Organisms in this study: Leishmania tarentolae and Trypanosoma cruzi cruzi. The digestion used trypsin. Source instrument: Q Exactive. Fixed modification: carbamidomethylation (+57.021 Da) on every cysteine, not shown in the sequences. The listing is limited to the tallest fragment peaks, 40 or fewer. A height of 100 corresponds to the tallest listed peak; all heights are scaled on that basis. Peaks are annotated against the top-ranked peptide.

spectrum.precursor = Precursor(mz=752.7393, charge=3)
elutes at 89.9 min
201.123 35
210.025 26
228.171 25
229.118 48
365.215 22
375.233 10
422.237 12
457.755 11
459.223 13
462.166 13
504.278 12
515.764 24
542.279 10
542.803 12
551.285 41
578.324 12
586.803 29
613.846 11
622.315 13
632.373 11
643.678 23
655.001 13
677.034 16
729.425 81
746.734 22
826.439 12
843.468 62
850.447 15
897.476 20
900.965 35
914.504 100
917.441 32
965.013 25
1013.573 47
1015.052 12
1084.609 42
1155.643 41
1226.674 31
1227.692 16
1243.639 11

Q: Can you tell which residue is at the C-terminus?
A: The residue is arginine (R).

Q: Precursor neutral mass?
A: The calculation (m/z − 1.00728) × 3 returns 2255.196 Da.

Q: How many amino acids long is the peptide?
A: Length: 21 residues.

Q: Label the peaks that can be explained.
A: 201.123 (a2) | 228.171 (VK internal) | 229.118 (b2) | 365.215 (y6++) | 375.233 (y3) | 422.237 (y7++) | 457.755 (y8++) | 459.223 (b8++) | 462.166 (TCEA internal) | 504.278 (y4) | 515.764 (b9++) | 542.279 (b10-H2O++) | 542.803 (y10++) | 551.285 (b10++) | 578.324 (y11++) | 586.803 (b11++) | 613.846 (y12++) | 622.315 (b12++) | 632.373 (y5) | 643.678 (y18+++) | 729.425 (y6) | 746.734 (parent-H2O+++) | 826.439 (y7-NH3) | 843.468 (y7) | 850.447 (y16++) | 897.476 (y8-NH3) | 900.965 (y17++) | 914.504 (y8) | 917.441 (b8) | 965.013 (y18++) | 1013.573 (y9) | 1084.609 (y10) | 1155.643 (y11) | 1226.674 (y12) | 1243.639 (b12)

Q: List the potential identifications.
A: {"EVVKTCEALAAAVANPKEVTR": "99%"}